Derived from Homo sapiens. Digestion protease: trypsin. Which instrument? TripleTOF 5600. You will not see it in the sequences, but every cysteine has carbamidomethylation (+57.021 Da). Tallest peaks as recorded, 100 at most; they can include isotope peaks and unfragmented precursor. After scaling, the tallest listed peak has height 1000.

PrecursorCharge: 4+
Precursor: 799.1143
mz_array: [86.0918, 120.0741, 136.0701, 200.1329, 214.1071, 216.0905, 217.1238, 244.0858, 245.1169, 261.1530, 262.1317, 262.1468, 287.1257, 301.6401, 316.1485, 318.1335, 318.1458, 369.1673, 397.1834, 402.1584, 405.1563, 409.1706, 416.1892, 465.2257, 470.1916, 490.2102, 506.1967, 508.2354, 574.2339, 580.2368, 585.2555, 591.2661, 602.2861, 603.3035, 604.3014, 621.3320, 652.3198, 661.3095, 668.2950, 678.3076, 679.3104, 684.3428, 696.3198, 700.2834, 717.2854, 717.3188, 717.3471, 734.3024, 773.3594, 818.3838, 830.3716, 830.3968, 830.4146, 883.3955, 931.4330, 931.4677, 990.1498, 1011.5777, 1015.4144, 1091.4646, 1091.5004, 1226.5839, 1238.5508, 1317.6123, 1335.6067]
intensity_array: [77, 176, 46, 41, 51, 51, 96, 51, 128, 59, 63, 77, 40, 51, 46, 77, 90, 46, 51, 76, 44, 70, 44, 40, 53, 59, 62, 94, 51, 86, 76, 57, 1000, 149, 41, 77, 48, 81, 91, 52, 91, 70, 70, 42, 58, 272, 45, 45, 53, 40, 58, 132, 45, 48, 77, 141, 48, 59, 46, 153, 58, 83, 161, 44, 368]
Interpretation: STFFNVLTNSQASAENFPFCTIDPNESR, probability 0.90
Protein: Obg-like ATPase 1 (OLA1, Q9NTK5)
Location: 36-63
Protein's organism: Homo sapiens
Precursor neutral mass: 3192.428 Da
Assigned peaks: y(2) at 262.1468; b(3)-H2O at 318.1458; int SAEN at 402.1584; int PFC at 405.1563; b(5)-NH3 at 580.2368; y(5)-NH3 at 585.2555; y(5) at 602.2861; y(11)++ at 668.2950; b(6)-H2O at 678.3076; b(6)-NH3 at 679.3104; b(6) at 696.3198; y(6)-NH3 at 700.2834; y(6) at 717.3188; y(7) at 830.3968; y(8) at 931.4330; y(9) at 1091.4646; y(10) at 1238.5508; y(11)-H2O at 1317.6123; y(11) at 1335.6067